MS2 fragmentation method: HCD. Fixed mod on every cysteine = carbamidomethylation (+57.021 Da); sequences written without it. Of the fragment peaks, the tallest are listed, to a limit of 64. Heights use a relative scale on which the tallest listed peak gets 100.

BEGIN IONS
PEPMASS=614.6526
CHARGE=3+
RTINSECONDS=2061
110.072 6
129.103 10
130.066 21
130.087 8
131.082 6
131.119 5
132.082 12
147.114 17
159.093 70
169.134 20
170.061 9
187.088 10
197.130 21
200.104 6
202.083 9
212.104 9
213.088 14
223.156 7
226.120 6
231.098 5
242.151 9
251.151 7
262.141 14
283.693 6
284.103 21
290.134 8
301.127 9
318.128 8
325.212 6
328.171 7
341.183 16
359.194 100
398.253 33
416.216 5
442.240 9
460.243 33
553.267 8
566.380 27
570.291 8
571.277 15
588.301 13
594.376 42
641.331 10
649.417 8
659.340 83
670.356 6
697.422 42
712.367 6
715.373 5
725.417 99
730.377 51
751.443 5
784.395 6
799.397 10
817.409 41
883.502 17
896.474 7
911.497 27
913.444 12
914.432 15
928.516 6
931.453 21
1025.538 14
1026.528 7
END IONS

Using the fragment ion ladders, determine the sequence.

For precursor m/z 614.6526 and charge 3+: neutral mass 1840.936 Da.

y series read C-terminus first; origin at water plus a proton (19.018):
y1 147.114: +128.096 = K
y2 262.141: +115.027 = D
y3 359.194: +97.053 = P
y4 460.243: +101.049 = T
y5 588.301: +128.058 = Q
y6 659.340: +71.039 = A
y7 730.377: +71.037 = A
y8 817.409: +87.032 = S
y9 931.453: +114.044 = N
How far from the last y ion to MH+? 910.49 = a stretch of undetermined residues

The b-ion series, read from the N-terminus, with a start of 1.007 (one proton):
b2 242.151: +241.144 = possibly L/I + Q (order not shown)
b3 398.253: +156.102 = R
b5 594.376: +196.123 = possibly P + V (order not shown)
b6 725.417: +131.041 = M
b7 911.497: +186.080 = W
b8 1025.538: +114.041 = N

These singly charged ions give only part of the sequence: <241.144>R<196.123>MWNSAAQTPDK.

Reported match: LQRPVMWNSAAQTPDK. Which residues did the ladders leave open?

Gap 241.144 -> LQ (241.143)
Gap 196.123 -> PV (196.121)
Total: 1840.925 Da calculated, 1840.936 Da from the precursor.

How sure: 0.99
Explained peaks: 129.103 (y1-H2O); 130.087 (y1-NH3); 147.114 (y1); 159.093 (Imm-W); 169.134 (int(PV-CO)); 197.130 (int(PV)); 200.104 (int(AQ)); 202.083 (int(NS)); 213.088 (int(PD)); 242.151 (b2); 262.141 (y2); 290.134 (int(MW-CO)); 318.128 (int(MW)); 328.171 (int(PVM)); 341.183 (y3-H2O); 359.194 (y3); 398.253 (b3); 460.243 (y4); 566.380 (a5); 570.291 (y5-H2O); 571.277 (y5-NH3); 588.301 (y5); 594.376 (b5); 641.331 (y6-H2O); 659.340 (y6); 697.422 (a6); 712.367 (y7-H2O); 725.417 (b6); 730.377 (y7); 799.397 (y8-H2O); 817.409 (y8); 883.502 (a7); 911.497 (b7); 913.444 (y9-H2O); 914.432 (y9-NH3); 931.453 (y9); 1025.538 (b8)